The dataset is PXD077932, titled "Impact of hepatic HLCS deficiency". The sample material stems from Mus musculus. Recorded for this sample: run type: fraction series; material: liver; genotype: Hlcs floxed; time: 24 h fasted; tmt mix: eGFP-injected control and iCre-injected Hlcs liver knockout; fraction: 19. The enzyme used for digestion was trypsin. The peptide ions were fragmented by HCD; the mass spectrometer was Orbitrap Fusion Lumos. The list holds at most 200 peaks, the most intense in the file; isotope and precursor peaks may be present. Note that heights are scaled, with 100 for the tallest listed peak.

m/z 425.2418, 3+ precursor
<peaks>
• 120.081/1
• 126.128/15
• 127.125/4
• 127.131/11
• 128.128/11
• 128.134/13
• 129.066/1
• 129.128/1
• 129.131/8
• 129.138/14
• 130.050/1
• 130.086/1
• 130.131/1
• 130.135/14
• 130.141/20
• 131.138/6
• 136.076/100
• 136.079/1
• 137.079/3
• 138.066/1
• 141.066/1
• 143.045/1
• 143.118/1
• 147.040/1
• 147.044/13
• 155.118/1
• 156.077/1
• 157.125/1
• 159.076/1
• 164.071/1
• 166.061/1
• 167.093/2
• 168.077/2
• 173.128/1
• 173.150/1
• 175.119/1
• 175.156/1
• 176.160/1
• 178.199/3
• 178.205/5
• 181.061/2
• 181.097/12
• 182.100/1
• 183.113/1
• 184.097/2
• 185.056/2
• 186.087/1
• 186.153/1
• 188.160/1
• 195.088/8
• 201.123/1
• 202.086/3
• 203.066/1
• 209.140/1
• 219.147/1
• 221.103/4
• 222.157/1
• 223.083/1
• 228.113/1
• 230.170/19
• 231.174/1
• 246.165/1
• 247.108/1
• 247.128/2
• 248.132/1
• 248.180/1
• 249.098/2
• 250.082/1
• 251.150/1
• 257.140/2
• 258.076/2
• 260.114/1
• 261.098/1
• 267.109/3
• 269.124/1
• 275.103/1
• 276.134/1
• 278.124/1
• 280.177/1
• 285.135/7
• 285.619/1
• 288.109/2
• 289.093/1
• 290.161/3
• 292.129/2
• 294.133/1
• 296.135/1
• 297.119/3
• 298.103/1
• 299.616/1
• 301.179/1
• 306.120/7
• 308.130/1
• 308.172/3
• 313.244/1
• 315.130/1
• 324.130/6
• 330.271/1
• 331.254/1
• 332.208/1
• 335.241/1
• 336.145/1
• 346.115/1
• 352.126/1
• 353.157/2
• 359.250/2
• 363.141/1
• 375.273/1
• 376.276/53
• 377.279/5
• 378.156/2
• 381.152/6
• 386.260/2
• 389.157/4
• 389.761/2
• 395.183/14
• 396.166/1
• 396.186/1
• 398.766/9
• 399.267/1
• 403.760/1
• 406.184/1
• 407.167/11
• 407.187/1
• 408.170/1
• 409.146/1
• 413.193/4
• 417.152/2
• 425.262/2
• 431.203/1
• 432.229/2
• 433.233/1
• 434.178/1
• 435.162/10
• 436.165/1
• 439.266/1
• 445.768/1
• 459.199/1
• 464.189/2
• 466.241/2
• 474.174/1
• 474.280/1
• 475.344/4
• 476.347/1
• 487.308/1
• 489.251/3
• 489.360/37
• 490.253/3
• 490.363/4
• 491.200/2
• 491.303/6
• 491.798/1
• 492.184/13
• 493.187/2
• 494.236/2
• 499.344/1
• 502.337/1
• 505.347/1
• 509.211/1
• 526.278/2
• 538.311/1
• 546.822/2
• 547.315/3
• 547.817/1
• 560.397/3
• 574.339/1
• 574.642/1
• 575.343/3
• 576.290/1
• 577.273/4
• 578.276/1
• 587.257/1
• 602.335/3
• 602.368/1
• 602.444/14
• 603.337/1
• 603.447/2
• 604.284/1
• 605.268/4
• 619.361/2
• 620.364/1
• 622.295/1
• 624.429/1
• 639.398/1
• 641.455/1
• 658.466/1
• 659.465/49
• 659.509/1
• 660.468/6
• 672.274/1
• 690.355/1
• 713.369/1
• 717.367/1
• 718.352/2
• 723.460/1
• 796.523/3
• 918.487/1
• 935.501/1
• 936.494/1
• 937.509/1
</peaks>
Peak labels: 376.28 [y1 +K[+229.1629]] | 489.36 [y2 +L] | 602.44 [y3 +L] | 659.47 [y4 +G] | 796.52 [y5 +H] | 398.77 [y5^2+] | 292.13 [b2 +YQ] | 308.13 [b5^2+ +GEH] | 672.27 [b6 +G] | 359.25 [y1-NH3] | 641.46 [y4-H2O] | 546.82 [y8-H2O^2+] | 547.32 [y8-NH3^2+] | 275.10 [b2-NH3] | 299.62 [b5-NH3^2+] | 167.09 [internal HG-CO] | 186.09 [internal QG] | 195.09 [internal HG] | 249.10 [internal EH-H2O] | 267.11 [internal EH] | 297.12 [internal QGE-H2O] | 306.12 [internal GEH-H2O] | 308.17 [internal HGL] | 315.13 [internal QGE] | 324.13 [internal GEH] | 381.15 [internal GEHG] | 136.08 [Imm-Y] | 230.17 [tag ion] | 126.13 [reporter] | 127.13 [reporter] | 127.13 [reporter] | 128.13 [reporter] | 128.13 [reporter] | 129.13 [reporter] | 129.13 [reporter] | 129.14 [reporter] | 130.13 [reporter] | 130.14 [reporter] | 130.14 [reporter] | 131.14 [reporter] | 137.08 [Imm-Y isotope] | 231.17 [tag ion isotope] | 377.28 [y1 isotope] | 399.27 [y5^2+ isotope] | 490.36 [y2 isotope] | 547.82 [y8-NH3^2+ isotope] | 603.45 [y3 isotope] | 660.47 [y4 isotope]
Top hit: YQGEHGLLK[+229.1629]
Reliability: 99%
Modified residues: a TMT 6/10/11-plex tag on K9; Elemental formula: C55[13C]4H93N14[15N]O16; Monoisotopic mass: 1272.7029 Da; Backbone bonds with an ion: 6 of 8; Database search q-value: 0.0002; Species: Mus musculus; Neutral mass: 1272.704 Da; Order not shown by the fragments: Y1-Q2, G3-E4